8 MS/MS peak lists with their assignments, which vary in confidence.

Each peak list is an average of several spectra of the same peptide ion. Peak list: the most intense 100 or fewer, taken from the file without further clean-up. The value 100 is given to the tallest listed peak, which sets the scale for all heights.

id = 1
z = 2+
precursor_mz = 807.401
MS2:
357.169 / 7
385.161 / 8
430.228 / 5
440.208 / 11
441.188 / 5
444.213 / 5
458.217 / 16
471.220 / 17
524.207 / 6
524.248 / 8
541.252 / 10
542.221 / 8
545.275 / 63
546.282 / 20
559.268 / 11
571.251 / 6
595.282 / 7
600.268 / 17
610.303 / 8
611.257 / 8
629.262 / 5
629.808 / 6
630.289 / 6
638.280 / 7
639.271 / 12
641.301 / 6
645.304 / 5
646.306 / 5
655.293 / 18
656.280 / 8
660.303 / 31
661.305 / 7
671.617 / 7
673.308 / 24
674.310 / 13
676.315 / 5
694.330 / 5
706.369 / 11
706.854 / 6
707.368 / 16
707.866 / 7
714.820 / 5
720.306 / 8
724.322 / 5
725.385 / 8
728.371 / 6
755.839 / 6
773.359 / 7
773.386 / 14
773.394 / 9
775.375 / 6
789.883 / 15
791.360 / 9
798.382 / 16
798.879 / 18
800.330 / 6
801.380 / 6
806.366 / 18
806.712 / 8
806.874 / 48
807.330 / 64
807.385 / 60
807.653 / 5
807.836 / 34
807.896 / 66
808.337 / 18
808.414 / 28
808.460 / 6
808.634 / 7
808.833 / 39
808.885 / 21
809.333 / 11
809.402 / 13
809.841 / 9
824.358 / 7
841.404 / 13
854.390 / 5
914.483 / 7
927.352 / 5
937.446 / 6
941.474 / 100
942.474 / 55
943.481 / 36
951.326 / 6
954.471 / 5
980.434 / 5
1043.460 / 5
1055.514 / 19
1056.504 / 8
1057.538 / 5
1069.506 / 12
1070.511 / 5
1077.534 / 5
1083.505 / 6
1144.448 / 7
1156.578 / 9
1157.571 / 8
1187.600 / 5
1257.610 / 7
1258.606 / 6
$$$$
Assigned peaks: 357.17 (b3); 430.23 (a4); 440.21 (b4-H2O); 441.19 (b4-NH3); 458.22 (b4); 541.25 (b5-H2O); 542.22 (b5-NH3); 545.28 (y4); 546.28 (y4 isotope); 559.27 (b5); 645.30 (a6); 655.29 (b6-H2O); 656.28 (b6-NH3); 660.30 (y5); 661.31 (y5 isotope); 673.31 (b6); 674.31 (b6 isotope); 773.39 (y6); 798.38 (prec-H2O^2+); 798.88 (prec-NH3^2+); 807.39 (prec^2+); 807.90 (prec^2+ isotope); 824.36 (b8-NH3); 841.40 (b8); 937.45 (b9-NH3); 941.47 (y8); 942.47 (y8 isotope); 943.48 (y8 2nd isotope); 954.47 (b9); 1055.51 (y9); 1056.50 (y9 isotope); 1069.51 (b10); 1070.51 (b10 isotope); 1156.58 (y10); 1157.57 (y10 isotope); 1257.61 (y11); 1258.61 (y11 isotope)
Proposed sequence: LNETTNPALDPC(cam)LR
Posterior probability: 99%
Other candidates: none close
PTMs: carbamidomethylation on C12; Monoisotopic mass: 1612.7879 Da; Matched intensity: 52%; Bonds covered: 7 of 13; Order taken from the database: L1-E3, P7-A8, P11-R14

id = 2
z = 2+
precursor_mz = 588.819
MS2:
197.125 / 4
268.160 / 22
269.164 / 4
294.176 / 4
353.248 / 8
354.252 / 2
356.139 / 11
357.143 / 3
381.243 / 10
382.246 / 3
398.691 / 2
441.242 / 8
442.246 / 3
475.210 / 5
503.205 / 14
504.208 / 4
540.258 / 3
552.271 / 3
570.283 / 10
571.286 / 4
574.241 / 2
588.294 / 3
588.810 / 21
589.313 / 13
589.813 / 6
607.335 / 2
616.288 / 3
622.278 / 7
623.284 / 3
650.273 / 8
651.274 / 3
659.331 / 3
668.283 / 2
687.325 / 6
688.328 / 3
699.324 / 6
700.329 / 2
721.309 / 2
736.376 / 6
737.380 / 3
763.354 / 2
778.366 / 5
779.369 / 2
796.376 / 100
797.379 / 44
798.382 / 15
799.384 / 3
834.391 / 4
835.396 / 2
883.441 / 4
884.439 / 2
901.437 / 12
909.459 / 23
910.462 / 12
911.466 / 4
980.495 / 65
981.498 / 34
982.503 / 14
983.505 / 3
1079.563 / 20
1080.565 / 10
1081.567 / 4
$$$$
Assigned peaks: 197.13 (b2); 268.16 (b3); 269.16 (b3 isotope); 294.18 (y2); 353.25 (a4); 354.25 (a4 isotope); 356.14 (int(PEE)); 357.14 (int(PEE) isotope); 381.24 (b4); 382.25 (b4 isotope); 398.69 (y6^2+); 441.24 (y3); 442.25 (y3 isotope); 503.21 (int(PEEF)); 504.21 (int(PEEF) isotope); 552.27 (y4-H2O); 570.28 (y4); 571.29 (y4 isotope); 588.81 (prec^2+); 589.31 (prec^2+ isotope); 589.81 (prec^2+ 2nd isotope); 607.34 (b6); 650.27 (int(PEEFF)); 651.27 (int(PEEFF) isotope); 699.32 (y5); 700.33 (y5 isotope); 736.38 (b7); 737.38 (b7 isotope); 778.37 (y6-H2O); 779.37 (y6-H2O isotope); 796.38 (y6); 797.38 (y6 isotope); 798.38 (y6 2nd isotope); 799.38 (y6 3rd isotope); 883.44 (b8); 884.44 (b8 isotope); 909.46 (y7); 910.46 (y7 isotope); 911.47 (y7 2nd isotope); 980.50 (y8); 981.50 (y8 isotope); 982.50 (y8 2nd isotope); 983.51 (y8 3rd isotope); 1079.56 (y9); 1080.57 (y9 isotope); 1081.57 (y9 2nd isotope)
Proposed sequence: PVALPEEFFK
Posterior probability: 99%
Other candidates: none close
PTMs: none; Monoisotopic mass: 1175.6227 Da; Matched intensity: 90%; Bonds covered: 8 of 9; Order taken from the database: F9-K10

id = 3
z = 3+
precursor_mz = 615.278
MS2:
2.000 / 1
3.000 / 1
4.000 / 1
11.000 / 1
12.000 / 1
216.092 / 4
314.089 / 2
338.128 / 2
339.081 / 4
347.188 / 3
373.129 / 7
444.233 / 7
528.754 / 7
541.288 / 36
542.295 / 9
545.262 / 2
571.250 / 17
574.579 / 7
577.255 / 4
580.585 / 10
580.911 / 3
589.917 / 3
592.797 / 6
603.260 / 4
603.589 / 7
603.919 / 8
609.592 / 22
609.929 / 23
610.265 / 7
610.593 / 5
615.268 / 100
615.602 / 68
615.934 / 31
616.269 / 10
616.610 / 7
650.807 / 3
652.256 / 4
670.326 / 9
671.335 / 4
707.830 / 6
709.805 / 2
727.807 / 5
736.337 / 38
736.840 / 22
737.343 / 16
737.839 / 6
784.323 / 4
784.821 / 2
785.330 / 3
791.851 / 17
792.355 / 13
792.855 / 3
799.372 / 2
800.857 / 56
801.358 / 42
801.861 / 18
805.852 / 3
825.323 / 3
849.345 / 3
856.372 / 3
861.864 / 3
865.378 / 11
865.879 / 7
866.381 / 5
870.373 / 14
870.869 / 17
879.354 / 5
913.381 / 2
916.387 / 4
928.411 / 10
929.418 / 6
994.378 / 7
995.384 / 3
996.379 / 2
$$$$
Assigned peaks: 216.09 (a2); 347.19 (y3); 373.13 (b3); 444.23 (y4); 528.75 (y9^2+); 541.29 (y5); 542.30 (y5 isotope); 577.26 (y15^3+); 592.80 (y10^2+); 609.59 (prec-NH3^3+); 609.93 (prec-NH3^3+ isotope); 610.27 (prec-NH3^3+ 2nd isotope); 610.59 (prec-NH3^3+ 3rd isotope); 615.27 (prec^3+); 615.60 (prec^3+ isotope); 615.93 (prec^3+ 2nd isotope); 616.27 (prec^3+ 3rd isotope); 652.26 (b11^2+); 670.33 (y6); 671.34 (y6 isotope); 707.83 (y12^2+); 736.34 (y13^2+); 736.84 (y13^2+ isotope); 737.34 (y13^2+ 2nd isotope); 737.84 (y13^2+ 3rd isotope); 791.85 (y14-H2O^2+); 792.36 (y14-H2O^2+ isotope); 792.86 (y14-H2O^2+ 2nd isotope); 799.37 (y7); 800.86 (y14^2+); 801.36 (y14^2+ isotope); 801.86 (y14^2+ 2nd isotope); 849.35 (b15^2+); 856.37 (y15-H2O^2+); 865.38 (y15^2+); 865.88 (y15^2+ isotope); 866.38 (y15^2+ 2nd isotope); 916.39 (b8); 928.41 (y8); 929.42 (y8 isotope)
Proposed sequence: NEEGDDKKEEEPPAEK
Posterior probability: 99%
Other candidates: none close
PTMs: none; Monoisotopic mass: 1842.8119 Da; Matched intensity: 81%; Bonds covered: 13 of 15; Order taken from the database: A14-E15

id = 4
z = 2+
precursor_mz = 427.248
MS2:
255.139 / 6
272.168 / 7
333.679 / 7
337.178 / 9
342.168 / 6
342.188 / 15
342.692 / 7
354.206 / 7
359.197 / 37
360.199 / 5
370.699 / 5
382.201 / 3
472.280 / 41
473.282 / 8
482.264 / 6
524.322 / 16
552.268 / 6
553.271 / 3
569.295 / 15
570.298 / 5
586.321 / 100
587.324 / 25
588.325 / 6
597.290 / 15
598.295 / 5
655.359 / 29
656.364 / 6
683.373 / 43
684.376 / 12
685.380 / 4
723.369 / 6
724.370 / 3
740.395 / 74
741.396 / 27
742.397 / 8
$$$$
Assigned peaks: 255.14 (y2-NH3); 272.17 (y2); 333.68 (y6-NH3^2+); 342.17 (y3-NH3); 342.19 (y6^2+); 342.69 (y6^2+ isotope); 354.21 (a4); 359.20 (y3); 360.20 (y3 isotope); 370.70 (y7^2+); 382.20 (b4); 472.28 (y4); 473.28 (y4 isotope); 569.30 (y5-NH3); 570.30 (y5-NH3 isotope); 586.32 (y5); 587.32 (y5 isotope); 588.33 (y5 2nd isotope); 683.37 (y6); 684.38 (y6 isotope); 685.38 (y6 2nd isotope); 723.37 (y7-NH3); 724.37 (y7-NH3 isotope); 740.40 (y7); 741.40 (y7 isotope); 742.40 (y7 2nd isotope)
Proposed sequence: LGPNISPR
Posterior probability: 99%
Other candidates: none close
PTMs: none; Monoisotopic mass: 852.4818 Da; Matched intensity: 84%; Bonds covered: 6 of 7; Order taken from the database: P7-R8

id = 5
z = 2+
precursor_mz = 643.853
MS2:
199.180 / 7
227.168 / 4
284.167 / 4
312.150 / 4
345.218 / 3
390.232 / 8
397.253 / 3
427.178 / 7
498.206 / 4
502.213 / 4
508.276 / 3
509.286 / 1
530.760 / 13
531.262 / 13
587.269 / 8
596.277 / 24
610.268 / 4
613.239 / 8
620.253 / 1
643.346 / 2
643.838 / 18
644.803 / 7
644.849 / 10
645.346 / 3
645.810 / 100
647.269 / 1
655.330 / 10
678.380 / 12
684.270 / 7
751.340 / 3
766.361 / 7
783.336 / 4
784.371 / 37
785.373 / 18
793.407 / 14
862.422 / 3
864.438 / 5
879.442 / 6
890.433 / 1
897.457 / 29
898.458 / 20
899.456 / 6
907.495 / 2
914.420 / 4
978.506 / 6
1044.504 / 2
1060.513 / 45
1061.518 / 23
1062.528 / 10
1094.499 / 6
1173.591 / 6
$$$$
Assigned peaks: 199.18 (a2); 284.17 (y2); 390.23 (b3); 397.25 (y3); 508.28 (y4-H2O); 509.29 (y4-H2O isotope); 530.76 (y8^2+); 531.26 (y8^2+ isotope); 643.84 (prec^2+); 655.33 (y5); 766.36 (y6-H2O); 784.37 (y6); 785.37 (y6 isotope); 879.44 (y7-H2O); 890.43 (b7); 897.46 (y7); 898.46 (y7 isotope); 899.46 (y7 2nd isotope); 1060.51 (y8); 1061.52 (y8 isotope); 1062.53 (y8 2nd isotope); 1173.59 (y9)
Proposed sequence: LLYLEEELHK
Posterior probability: 99%
Other candidates: none close
PTMs: none; Monoisotopic mass: 1285.6918 Da; Matched intensity: 52%; Bonds covered: 7 of 9; Order taken from the database: H9-K10

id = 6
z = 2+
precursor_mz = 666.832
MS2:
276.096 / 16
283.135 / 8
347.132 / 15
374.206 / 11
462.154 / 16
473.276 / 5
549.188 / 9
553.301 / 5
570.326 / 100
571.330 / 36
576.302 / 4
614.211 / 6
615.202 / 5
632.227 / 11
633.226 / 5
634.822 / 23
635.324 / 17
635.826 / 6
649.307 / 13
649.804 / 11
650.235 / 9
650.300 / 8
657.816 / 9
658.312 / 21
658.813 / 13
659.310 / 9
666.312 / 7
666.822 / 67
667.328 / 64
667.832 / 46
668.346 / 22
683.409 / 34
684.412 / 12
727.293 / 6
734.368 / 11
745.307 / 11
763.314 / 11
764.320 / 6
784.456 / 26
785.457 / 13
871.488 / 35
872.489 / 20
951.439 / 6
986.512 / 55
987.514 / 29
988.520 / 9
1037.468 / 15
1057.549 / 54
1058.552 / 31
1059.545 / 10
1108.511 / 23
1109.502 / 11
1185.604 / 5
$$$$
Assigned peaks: 276.10 (b2); 283.14 (b3-CH4SO); 347.13 (b3); 374.21 (y3); 462.15 (b4); 473.28 (y4); 549.19 (b5); 553.30 (y5-NH3); 570.33 (y5); 571.33 (y5 isotope); 632.23 (b6-H2O); 633.23 (b6-H2O isotope); 634.82 (prec-CH4SO^2+); 635.32 (prec-CH4SO^2+ isotope); 635.83 (prec-CH4SO^2+ 2nd isotope); 650.24 (b6); 657.82 (prec-H2O^2+); 658.31 (prec-NH3^2+); 658.81 (prec-NH3^2+ isotope); 659.31 (prec-NH3^2+ 2nd isotope); 666.82 (prec^2+); 667.33 (prec^2+ isotope); 667.83 (prec^2+ 2nd isotope); 683.41 (y6); 684.41 (y6 isotope); 745.31 (b7-H2O); 763.31 (b7); 764.32 (b7 isotope); 784.46 (y7); 785.46 (y7 isotope); 871.49 (y8); 872.49 (y8 isotope); 986.51 (y9); 987.51 (y9 isotope); 988.52 (y9 2nd isotope); 1057.55 (y10); 1058.55 (y10 isotope); 1059.55 (y10 2nd isotope); 1185.60 (y11)
Proposed sequence: M(ox)QADSTLPVAQR
Posterior probability: 99%
Other candidates: none close
PTMs: oxidation on M1; Monoisotopic mass: 1331.6503 Da; Matched intensity: 86%; Bonds covered: 9 of 11; Order taken from the database: A10-R12

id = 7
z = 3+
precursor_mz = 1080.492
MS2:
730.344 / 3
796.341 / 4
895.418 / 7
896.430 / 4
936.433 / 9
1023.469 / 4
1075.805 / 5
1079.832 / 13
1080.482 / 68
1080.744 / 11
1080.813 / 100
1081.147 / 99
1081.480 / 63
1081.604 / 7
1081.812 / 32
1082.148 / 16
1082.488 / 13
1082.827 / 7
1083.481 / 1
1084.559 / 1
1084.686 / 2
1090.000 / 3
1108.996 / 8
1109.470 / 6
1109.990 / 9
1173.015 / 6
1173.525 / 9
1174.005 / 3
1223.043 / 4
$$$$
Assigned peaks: 796.34 (b6); 895.42 (b7); 896.43 (b7 isotope); 936.43 (y17^2+); 1023.47 (b8); 1080.48 (prec^3+); 1080.81 (prec^3+ isotope); 1081.15 (prec^3+ 2nd isotope); 1081.48 (prec^3+ 3rd isotope); 1109.00 (y20^2+); 1173.02 (y21^2+); 1173.53 (y21^2+ isotope)
Proposed sequence: MAMYWLVQGC(cam)QPGDSLVFHYSGHGSQQR
Posterior probability: 60%
Other candidates: none close

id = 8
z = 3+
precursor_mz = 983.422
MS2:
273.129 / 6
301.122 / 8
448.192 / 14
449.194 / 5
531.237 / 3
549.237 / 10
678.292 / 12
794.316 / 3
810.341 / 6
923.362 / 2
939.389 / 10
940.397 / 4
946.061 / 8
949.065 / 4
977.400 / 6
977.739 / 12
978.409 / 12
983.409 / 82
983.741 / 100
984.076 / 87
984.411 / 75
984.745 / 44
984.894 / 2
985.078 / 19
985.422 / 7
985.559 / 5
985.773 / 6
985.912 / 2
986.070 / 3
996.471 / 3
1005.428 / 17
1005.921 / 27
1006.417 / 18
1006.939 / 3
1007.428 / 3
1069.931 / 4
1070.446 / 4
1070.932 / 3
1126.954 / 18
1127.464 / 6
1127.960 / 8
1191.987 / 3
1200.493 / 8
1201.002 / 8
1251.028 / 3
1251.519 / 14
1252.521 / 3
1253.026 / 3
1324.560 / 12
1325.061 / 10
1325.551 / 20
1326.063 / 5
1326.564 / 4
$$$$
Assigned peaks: 273.13 (a2); 301.12 (b2); 448.19 (b3); 449.19 (b3 isotope); 531.24 (b4-H2O); 549.24 (b4); 678.29 (b5-H2O); 810.34 (b6); 939.39 (b7); 940.40 (b7 isotope); 977.40 (prec-H2O^3+); 977.74 (prec-NH3^3+); 983.41 (prec^3+); 983.74 (prec^3+ isotope); 984.08 (prec^3+ 2nd isotope); 984.41 (prec^3+ 3rd isotope); 1005.43 (y18^2+); 1005.92 (y18^2+ isotope); 1006.42 (y18^2+ 2nd isotope); 1069.93 (y19^2+); 1070.45 (y19^2+ isotope); 1070.93 (y19^2+ 2nd isotope); 1126.95 (y20^2+); 1127.46 (y20^2+ isotope); 1127.96 (y20^2+ 2nd isotope); 1191.99 (y21-NH3^2+); 1200.49 (y21^2+); 1201.00 (y21^2+ isotope); 1251.03 (y22^2+); 1324.56 (y23^2+); 1325.06 (y23^2+ isotope); 1325.55 (y23^2+ 2nd isotope); 1326.06 (y23^2+ 3rd isotope)
Proposed sequence: NWFTFNEPETFC(cam)TFSHGTGQC(cam)APGR
Posterior probability: 90%
Other candidates: none close
PTMs: carbamidomethylation on C12 and carbamidomethylation on C21; Monoisotopic mass: 2947.2442 Da; Matched intensity: 80%; Bonds covered: 6 of 24; Order taken from the database: N1-W2, P8-R25

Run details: The sample was obtained from Zea mays. The technique used to fragment the peptides was CID.